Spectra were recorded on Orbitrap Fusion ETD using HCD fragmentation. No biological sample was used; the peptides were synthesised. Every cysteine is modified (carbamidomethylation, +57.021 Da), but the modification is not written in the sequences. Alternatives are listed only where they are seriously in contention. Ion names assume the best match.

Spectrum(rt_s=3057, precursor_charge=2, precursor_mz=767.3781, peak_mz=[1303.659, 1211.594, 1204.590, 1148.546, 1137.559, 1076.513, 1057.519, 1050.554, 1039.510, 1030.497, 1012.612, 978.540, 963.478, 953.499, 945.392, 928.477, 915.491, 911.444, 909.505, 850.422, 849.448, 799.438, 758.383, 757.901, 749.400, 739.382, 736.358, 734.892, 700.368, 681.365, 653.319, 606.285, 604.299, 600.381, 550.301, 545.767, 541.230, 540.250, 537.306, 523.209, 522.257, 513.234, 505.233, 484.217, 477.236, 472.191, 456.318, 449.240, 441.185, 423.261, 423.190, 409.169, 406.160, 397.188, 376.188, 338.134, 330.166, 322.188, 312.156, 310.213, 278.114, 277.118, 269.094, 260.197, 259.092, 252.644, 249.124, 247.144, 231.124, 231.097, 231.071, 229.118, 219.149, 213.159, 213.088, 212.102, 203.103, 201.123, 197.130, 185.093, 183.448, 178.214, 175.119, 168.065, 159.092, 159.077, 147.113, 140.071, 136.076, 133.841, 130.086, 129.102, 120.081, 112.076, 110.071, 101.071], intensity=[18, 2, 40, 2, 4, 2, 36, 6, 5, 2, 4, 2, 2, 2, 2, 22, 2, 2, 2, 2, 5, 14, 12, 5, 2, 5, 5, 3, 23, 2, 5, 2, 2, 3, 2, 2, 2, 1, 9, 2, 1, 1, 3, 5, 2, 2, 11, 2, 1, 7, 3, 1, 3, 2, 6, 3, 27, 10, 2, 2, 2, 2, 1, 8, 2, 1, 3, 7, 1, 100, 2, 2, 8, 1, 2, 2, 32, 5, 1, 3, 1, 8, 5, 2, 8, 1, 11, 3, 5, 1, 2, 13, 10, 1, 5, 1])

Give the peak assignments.
147.113 y1+ +K | 260.197 y2+ +L | 423.261 y3+ +Y | 537.306 y4+ +N | 700.368 y5+ +Y | 799.438 y6+ +V | 928.477 y7+ +E | 1057.519 y8+ +E | 1204.590 y9+ +F | 1303.659 y10+ +V | 231.097 b2+ +TE | 330.166 b3+ +V | 477.236 b4+ +F | 606.285 b5+ +E | 129.102 y1-H2O+ | 130.086 y1-NH3+ | 911.444 y7-NH3+ | 1039.510 y8-H2O+ | 213.088 b2-H2O+ | 312.156 b3-H2O+ | 203.103 a2+ | 449.240 a4+ | 201.123 internal-EV-CO | 219.149 internal-VF-CO | 229.118 internal-EV | 247.144 internal-VF | 249.124 internal-FE-CO | 259.092 internal-EE | 277.118 internal-FE | 278.114 internal-YN | 376.188 internal-EVF | 406.160 internal-FEE | 441.185 internal-YNY | 505.233 internal-EVFE | 540.250 internal-VYNY | 120.081 imm. F | 136.076 imm. Y

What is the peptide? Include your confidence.
TEVFEEVYNYLK
Confidence: 99%
Also possible: none

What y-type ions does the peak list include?
y1, y2, y3, y4, y5, y6, y7, y8, y9 and y10.